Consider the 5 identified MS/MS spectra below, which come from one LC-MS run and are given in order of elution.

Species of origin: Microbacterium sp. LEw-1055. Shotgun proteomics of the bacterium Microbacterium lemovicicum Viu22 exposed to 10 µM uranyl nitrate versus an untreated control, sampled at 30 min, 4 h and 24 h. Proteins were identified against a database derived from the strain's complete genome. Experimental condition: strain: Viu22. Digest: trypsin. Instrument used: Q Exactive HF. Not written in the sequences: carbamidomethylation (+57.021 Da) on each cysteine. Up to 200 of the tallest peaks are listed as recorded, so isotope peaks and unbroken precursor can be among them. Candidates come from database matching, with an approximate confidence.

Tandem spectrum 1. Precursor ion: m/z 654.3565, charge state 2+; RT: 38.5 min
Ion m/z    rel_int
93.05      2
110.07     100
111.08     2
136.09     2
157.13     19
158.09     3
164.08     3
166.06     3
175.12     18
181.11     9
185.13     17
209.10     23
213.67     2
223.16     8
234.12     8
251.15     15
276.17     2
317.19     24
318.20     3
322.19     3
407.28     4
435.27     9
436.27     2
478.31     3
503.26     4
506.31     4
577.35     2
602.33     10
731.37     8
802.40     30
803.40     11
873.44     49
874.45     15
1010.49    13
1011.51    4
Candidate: ALLHAAEVADAAR (prob. 99%)
Ion assignments: 175.12 is y_1 | 317.19 is y_3 | 503.26 is y_5 | 602.33 is y_6 | 731.37 is y_7 | 802.40 is y_8 | 873.44 is y_9 | 1010.49 is y_10 | 185.13 is b_2 | 435.27 is b_4 | 506.31 is b_5 | 577.35 is b_6 | 158.09 is y_1-NH3 | 157.13 is a_2 | 407.28 is a_4 | 478.31 is a_5 | 181.11 is internal-HA-CO | 209.10 is internal-HA | 223.16 is internal-LH-CO | 251.15 is internal-LH | 322.19 is internal-LHA | 110.07 is immonium H | 111.08 is immonium H M+1 | 318.20 is y_3 M+1 | 436.27 is b_4 M+1 | 803.40 is y_8 M+1 | 874.45 is y_9 M+1 | 1011.51 is y_10 M+1

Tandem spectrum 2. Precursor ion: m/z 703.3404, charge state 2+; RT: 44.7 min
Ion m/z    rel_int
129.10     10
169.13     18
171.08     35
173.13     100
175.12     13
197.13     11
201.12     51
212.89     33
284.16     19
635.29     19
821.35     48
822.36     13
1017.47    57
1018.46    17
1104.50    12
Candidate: SLTSPVGEMSGGQR (prob. 90%)
Ion assignments: 175.12 is y_1 | 635.29 is y_6 | 821.35 is y_8 | 1017.47 is y_10 | 1104.50 is y_11 | 201.12 is b_2 | 284.16 is b_3-H2O | 173.13 is a_2 | 169.13 is internal-PV-CO | 197.13 is internal-PV | 822.36 is y_8 M+1

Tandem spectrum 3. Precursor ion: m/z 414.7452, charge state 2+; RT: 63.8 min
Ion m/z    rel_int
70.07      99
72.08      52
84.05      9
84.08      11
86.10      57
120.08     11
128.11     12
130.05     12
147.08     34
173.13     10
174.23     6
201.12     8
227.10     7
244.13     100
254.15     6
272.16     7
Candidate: VTLGTLPQ (prob. 90%)
Ion assignments: 147.08 is y_1 | 244.13 is y_2 | 201.12 is b_2 | 130.05 is y_1-NH3 | 227.10 is y_2-NH3 | 173.13 is a_2 | 70.07 is immonium P | 72.08 is immonium V | 84.05 is immonium Q-NH3 | 86.10 is immonium L/I

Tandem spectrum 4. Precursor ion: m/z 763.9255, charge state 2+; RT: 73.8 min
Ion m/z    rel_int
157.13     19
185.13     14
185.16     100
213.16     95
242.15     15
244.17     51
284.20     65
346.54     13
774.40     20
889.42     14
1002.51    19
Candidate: LVALQLDGSGSELPK (prob. 90%)
Ion assignments: 244.17 is y_2 | 774.40 is y_8 | 889.42 is y_9 | 1002.51 is y_10 | 213.16 is b_2 | 284.20 is b_3 | 185.16 is a_2 | 157.13 is internal-AL-CO | 185.13 is internal-AL | 242.15 is internal-LQ

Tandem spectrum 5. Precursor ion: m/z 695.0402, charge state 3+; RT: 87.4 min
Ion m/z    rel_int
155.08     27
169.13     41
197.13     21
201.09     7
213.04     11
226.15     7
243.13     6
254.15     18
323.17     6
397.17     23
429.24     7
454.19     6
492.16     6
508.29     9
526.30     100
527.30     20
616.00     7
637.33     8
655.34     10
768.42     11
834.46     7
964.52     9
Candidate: VGPPSDPLAEVGPVIEPPQGK (prob. 90%)
Ion assignments: 429.24 is y_4 | 526.30 is y_5 | 655.34 is y_6 | 768.42 is y_7 | 254.15 is b_3 | 637.33 is y_6-H2O | 226.15 is a_3 | 155.08 is internal-GP | 169.13 is internal-PV-CO | 197.13 is internal-PV | 201.09 is internal-AE | 243.13 is internal-IE | 323.17 is internal-PPQ | 397.17 is internal-PPSD | 527.30 is y_5 M+1